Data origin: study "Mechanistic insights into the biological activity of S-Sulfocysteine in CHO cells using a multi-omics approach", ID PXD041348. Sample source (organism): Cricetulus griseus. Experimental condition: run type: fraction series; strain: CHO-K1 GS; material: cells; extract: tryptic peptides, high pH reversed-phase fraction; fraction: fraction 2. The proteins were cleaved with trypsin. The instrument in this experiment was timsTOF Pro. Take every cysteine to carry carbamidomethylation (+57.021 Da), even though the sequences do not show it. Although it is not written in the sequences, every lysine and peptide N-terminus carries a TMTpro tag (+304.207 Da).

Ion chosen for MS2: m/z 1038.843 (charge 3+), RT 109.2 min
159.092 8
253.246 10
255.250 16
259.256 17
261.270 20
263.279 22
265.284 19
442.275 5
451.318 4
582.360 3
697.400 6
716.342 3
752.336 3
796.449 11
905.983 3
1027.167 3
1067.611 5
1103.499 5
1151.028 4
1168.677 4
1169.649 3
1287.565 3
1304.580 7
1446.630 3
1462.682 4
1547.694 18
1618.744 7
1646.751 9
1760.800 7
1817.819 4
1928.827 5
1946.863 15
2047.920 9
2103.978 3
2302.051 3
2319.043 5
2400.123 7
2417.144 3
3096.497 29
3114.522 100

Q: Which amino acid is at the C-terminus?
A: Lysine, i.e. K.

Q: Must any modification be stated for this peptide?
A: No.

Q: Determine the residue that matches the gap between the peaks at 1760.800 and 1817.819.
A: The residue mass of glycine (G) is 57.021, which matches the gap of 57.019.

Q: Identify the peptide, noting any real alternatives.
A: HTQENCETWGVNGETGTLVDMK (confidence 99%)

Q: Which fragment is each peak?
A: 159.092 imm. W | 442.275 b1 | 451.318 y1 | 582.360 y2 | 697.400 y3 | 796.449 y4 | 905.983 y14++ | 1067.611 y7 | 1103.499 b17++ | 1151.028 b18-H2O++ | 1168.677 y8 | 1287.565 b8-NH3 | 1304.580 b8 | 1547.694 b10 | 1646.751 b11 | 1760.800 b12 | 1817.819 b13 | 1928.827 b14-H2O | 1946.863 b14 | 2047.920 b15 | 2302.051 b18-NH3 | 2319.043 b18 | 2400.123 b19-H2O | 3114.522 precursor

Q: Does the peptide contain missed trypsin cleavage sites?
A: No missed cleavages.

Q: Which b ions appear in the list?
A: b1, b8, b10, b11, b12, b13, b14, b15, b17 and b18.

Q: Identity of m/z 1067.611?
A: The ion y7 gives the peak at m/z 1067.611; it corresponds to the last 7 residues (GTLVDMK), charge 1+.

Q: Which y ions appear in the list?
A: y1, y2, y3, y4, y7, y8 and y14.